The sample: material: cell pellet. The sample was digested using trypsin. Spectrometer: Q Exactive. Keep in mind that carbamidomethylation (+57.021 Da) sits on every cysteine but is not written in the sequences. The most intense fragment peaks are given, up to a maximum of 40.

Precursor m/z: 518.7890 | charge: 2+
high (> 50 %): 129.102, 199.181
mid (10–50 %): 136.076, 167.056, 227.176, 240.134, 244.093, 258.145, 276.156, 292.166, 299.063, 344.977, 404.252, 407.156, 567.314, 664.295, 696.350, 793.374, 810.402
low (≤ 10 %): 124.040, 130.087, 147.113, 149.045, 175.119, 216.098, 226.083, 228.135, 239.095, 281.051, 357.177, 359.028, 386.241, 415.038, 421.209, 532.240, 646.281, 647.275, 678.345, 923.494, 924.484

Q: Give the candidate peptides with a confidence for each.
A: LINEYKEK 0.99

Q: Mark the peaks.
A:
129.102 → y1-18
130.087 → y1-17
136.076 → immonium Y
147.113 → y1
199.181 → a2
216.098 → int. NE-28
226.083 → int. NE-18
227.176 → b2
228.135 → int. IN
244.093 → int. NE
258.145 → y2-18
276.156 → y2
292.166 → int. YK
357.177 → int. INE
386.241 → y3-18
404.252 → y3
407.156 → int. NEY
421.209 → int. EYK
567.314 → y4
678.345 → y5-18
793.374 → y6-17
810.402 → y6
923.494 → y7

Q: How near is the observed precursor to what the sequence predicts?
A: The calculated m/z equals 518.7873; accordingly, the error equals +3.3 ppm.

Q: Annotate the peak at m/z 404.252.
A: The peak at m/z 404.252 is y3: the last 3 residues (KEK), charge 1+.

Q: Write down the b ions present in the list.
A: b2.

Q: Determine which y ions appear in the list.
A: y1, y2, y3, y4, y6 and y7.